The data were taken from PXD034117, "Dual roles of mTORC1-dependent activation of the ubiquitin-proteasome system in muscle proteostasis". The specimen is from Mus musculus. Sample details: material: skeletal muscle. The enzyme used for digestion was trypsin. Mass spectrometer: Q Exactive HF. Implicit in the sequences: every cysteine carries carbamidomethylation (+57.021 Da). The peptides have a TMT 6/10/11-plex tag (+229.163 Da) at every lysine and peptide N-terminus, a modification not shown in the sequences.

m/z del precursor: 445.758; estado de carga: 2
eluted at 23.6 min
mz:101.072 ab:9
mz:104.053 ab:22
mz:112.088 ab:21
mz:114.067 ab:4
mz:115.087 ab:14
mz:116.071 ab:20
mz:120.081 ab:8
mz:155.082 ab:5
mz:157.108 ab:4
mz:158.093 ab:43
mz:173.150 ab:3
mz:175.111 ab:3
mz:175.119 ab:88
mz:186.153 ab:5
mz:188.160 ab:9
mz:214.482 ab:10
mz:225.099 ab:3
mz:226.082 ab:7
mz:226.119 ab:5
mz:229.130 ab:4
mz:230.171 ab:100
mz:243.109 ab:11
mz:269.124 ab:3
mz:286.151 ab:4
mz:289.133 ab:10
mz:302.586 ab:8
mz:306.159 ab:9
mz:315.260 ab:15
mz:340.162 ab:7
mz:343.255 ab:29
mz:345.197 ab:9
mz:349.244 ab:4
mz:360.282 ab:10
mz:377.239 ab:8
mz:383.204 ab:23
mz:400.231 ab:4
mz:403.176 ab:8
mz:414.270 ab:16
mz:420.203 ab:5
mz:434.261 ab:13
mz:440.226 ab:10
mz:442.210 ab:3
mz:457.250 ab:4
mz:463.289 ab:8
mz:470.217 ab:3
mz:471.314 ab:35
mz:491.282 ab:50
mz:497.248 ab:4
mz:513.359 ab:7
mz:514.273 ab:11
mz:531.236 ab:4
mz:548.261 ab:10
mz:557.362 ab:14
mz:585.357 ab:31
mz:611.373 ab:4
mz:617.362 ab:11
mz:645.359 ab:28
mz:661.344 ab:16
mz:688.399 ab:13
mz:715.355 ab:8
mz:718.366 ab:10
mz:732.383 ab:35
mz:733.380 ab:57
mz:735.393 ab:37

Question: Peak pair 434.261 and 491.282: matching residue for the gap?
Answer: The two peaks differ by 57.021; this matches glycine (G), residue mass 57.021.

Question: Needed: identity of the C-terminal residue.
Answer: R, that is, arginine.

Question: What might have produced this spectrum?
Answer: FGGPGAR (highly likely)

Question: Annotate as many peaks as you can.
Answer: 112.088 R-NH3 immonium | 120.081 F immonium | 157.108 y(1)-H2O | 158.093 y(1)-NH3 | 175.119 y(1) | 226.119 internal PGA | 229.130 y(5) 2+ | 230.171 cleaved tag | 269.124 internal GGPG | 286.151 y(3)-NH3 | 349.244 a(1) | 377.239 b(1) | 383.204 y(4)-NH3 | 400.231 y(4) | 434.261 b(2) | 440.226 y(5)-NH3 | 457.250 y(5) | 463.289 a(3) | 491.282 b(3) | 497.248 y(6)-NH3 | 514.273 y(6) | 617.362 a(5) | 645.359 b(5)

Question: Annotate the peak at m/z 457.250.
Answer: The peak at m/z 457.250 belongs to y(5), i.e. the last 5 residues (GPGAR), charge 1+.

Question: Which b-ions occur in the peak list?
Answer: b1, b2, b3 and b5.

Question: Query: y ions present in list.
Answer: y1, y4, y5 and y6.